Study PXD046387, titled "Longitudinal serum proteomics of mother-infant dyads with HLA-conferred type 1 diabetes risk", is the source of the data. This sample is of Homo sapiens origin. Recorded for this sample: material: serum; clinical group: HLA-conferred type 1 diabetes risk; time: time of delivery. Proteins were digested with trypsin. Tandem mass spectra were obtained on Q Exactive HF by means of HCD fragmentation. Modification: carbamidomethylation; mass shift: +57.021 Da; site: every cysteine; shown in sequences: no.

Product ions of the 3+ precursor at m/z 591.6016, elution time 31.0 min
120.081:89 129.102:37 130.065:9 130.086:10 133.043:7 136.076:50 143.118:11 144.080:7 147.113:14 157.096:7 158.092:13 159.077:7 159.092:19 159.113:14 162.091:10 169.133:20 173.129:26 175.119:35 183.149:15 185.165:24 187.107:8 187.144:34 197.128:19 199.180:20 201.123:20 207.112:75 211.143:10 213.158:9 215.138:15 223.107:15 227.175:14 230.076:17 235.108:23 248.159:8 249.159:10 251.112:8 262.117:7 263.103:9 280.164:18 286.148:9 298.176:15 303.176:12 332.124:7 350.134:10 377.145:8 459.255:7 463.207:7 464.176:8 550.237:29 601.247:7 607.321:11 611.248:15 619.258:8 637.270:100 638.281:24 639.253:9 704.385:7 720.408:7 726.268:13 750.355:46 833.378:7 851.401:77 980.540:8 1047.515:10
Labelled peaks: 120.081 -> imm F, 133.043 -> imm C(cam), 158.092 -> y1-NH3, 169.133 -> int. PV-CO, 173.129 -> int. VT-CO, 175.119 -> y1, 187.144 -> int. TL-CO, 197.128 -> int. PV, 201.123 -> int. VT, 207.112 -> a2, 215.138 -> int. TL, 230.076 -> int. DN, 235.108 -> b2, 262.117 -> int. NF, 263.103 -> int. FD, 280.164 -> int. PVT-H2O, 286.148 -> y2-NH3, 298.176 -> int. PVT, 303.176 -> y2, 332.124 -> b3-H2O, 350.134 -> b3, 377.145 -> int. FDN, 463.207 -> y3, 464.176 -> b4, 550.237 -> y4, 611.248 -> b5, 619.258 -> y5-H2O, 637.270 -> y5, 726.268 -> b6, 750.355 -> y6, 833.378 -> y7-H2O, 851.401 -> y7, 1047.515 -> y9
Hits: {"SFDNFDPVTLSSCQR": "secure"}
Calculated mass: 1771.7835 Da
Error: -0.3 ppm
Matched intensity: 66%
Backbone bonds with an ion: 12 of 14
Protein match: Pappalysin-1 (PAPPA, Q13219)
Location: 1180-1194